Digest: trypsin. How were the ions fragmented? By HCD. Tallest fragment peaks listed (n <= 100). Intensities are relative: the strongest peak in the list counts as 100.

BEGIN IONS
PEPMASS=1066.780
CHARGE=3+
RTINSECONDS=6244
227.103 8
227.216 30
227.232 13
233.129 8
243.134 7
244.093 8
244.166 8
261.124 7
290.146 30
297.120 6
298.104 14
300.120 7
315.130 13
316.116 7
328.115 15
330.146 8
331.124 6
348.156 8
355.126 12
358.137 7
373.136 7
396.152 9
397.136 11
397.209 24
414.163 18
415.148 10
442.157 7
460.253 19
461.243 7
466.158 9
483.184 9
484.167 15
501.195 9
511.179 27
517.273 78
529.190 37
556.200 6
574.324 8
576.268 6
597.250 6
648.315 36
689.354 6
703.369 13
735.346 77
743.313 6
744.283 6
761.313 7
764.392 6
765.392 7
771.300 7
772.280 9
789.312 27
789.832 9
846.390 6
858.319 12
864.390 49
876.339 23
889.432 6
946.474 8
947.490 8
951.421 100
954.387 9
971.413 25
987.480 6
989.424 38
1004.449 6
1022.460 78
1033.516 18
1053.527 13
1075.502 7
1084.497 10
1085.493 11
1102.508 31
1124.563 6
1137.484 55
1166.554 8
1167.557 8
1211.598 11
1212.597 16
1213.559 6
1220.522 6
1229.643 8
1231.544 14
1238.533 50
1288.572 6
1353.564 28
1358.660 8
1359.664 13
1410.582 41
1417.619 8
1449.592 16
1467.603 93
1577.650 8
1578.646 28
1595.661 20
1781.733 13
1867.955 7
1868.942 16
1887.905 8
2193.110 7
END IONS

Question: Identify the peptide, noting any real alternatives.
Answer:
  DPDSNPYSLLEGEGEQGGDTDASESMGGIDR [secure, 99%]

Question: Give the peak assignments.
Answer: 290.146 y2 | 460.253 y4 | 517.273 y5 | 648.315 y6 | 735.346 y7 | 864.390 y8 | 951.421 y9 | 1022.460 y10 | 1137.484 y11 | 1238.533 y12 | 1353.564 y13 | 1410.582 y14 | 1467.603 y15 | 1595.661 y16 | 1781.733 y18 | 328.115 b3 | 415.148 b4 | 529.190 b5 | 789.312 b7 | 876.339 b8 | 989.424 b9 | 1102.508 b10 | 1231.544 b11 | 1288.572 b12 | 1417.619 b13 | 1004.449 y10-H2O | 1220.522 y12-H2O | 1449.592 y15-H2O | 1577.650 y16-H2O | 1578.646 y16-NH3 | 397.136 b4-H2O | 511.179 b5-H2O | 771.300 b7-H2O | 772.280 b7-NH3 | 971.413 b9-H2O | 1084.497 b10-H2O | 300.120 a3 | 501.195 a5 | 761.313 a7 | 233.129 int. PY-CO | 243.134 int. LE | 244.093 int. GEG | 261.124 int. PY | 297.120 int. GEQ-H2O | 298.104 int. EGE-H2O | 315.130 int. GEQ | 316.116 int. EGE | 330.146 int. PYS-H2O | 331.124 int. GGDT | 348.156 int. PYS | 358.137 int. QGGD | 373.136 int. EGEG | 414.163 int. PDSN | 461.243 int. PYSL | 574.324 int. PYSLL | 703.369 int. PYSLLE | 1085.493 b10-H2O isotope